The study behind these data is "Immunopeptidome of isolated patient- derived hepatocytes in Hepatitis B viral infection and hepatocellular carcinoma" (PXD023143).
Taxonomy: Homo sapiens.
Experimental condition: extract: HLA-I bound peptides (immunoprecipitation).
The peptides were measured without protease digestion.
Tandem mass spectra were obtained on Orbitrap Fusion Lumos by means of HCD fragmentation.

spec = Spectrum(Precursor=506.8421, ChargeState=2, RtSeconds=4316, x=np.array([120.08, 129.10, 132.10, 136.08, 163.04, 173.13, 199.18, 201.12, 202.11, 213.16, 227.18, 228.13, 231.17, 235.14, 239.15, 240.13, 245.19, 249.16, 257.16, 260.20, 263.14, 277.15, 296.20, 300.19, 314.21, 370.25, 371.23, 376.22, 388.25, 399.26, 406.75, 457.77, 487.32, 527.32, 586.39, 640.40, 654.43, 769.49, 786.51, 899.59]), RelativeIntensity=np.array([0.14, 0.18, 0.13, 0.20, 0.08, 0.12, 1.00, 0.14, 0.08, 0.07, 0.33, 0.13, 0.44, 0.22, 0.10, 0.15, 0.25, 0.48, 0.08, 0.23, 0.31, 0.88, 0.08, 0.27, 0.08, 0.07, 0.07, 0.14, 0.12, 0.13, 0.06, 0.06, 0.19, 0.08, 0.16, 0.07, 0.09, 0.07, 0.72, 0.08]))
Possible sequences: {"LISLVVQKI": "99%"}
Modified residues: none; Chemical formula: C48H89N11O12; Theoretical neutral mass: 1011.6692 Da; Precursor mass error: +0.4 ppm; Explained intensity: 45%; Bond coverage: 8 of 8; Protein: Pyruvate kinase PKLR (PKLR, P30613); Location: 223-231; Observed mass: 1011.670 Da; Order not fixed by the main ion series: none
Ions assigned: y1 = 132.10, y2 = 260.20, y3 = 388.25, y4 = 487.32, y5 = 586.39, y7 = 786.51, y8 = 899.59, b2 = 227.18, b3 = 314.21, y3-H2O = 370.25, y3-NH3 = 371.23, y7-NH3 = 769.49, b3-H2O = 296.20, a2 = 199.18, internal SLV = 300.19, internal SLVV = 399.26